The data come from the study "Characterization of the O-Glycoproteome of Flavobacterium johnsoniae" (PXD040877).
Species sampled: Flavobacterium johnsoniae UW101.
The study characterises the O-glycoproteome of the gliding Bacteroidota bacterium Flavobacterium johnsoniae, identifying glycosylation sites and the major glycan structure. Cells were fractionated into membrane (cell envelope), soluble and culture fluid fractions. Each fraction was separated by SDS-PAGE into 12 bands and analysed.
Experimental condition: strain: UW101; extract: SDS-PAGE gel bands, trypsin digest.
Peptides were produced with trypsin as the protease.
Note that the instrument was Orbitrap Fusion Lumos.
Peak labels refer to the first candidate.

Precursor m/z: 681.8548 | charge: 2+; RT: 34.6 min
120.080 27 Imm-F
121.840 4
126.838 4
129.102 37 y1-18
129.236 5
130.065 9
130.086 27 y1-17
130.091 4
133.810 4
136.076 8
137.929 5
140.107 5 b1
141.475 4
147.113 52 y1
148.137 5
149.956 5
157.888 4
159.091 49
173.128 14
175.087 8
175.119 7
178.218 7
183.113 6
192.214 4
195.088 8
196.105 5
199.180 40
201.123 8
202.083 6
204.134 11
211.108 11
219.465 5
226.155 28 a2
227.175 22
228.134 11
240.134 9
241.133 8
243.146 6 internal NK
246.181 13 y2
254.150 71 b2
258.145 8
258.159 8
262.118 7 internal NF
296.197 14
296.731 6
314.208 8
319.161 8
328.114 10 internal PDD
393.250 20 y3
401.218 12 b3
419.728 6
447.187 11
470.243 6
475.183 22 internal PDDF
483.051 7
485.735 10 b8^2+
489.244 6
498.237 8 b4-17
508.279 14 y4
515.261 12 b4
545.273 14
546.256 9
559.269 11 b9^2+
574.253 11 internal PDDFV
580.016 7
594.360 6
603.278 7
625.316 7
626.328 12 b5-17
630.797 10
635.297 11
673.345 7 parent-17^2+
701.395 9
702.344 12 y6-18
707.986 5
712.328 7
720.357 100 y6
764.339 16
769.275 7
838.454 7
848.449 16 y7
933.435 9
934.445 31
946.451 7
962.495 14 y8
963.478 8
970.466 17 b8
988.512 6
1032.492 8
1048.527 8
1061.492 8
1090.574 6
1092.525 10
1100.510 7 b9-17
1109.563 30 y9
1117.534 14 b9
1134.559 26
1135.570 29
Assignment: [+26.0157]-LNFNKPDDFVK 70%; else something unlisted 30%
Precursor neutral mass: 1361.695 Da